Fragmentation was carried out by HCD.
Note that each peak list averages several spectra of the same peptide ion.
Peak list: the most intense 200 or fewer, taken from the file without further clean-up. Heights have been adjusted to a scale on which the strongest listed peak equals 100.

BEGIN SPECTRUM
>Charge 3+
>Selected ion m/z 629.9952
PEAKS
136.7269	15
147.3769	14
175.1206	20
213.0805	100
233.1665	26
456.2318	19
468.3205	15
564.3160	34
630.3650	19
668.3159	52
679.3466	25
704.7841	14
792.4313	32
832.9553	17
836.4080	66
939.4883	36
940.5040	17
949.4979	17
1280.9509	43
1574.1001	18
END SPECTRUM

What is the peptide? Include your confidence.
1) [Carbamidomethyl]-NRQPDPAIFLDFLER (0.98)

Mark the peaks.
175.12 (y1); 456.23 (b3); 564.32 (y4); 668.32 (b5); 679.35 (y5); 792.43 (y6); 836.41 (b7); 949.50 (b8)

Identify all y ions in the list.
y1, y4, y5 and y6.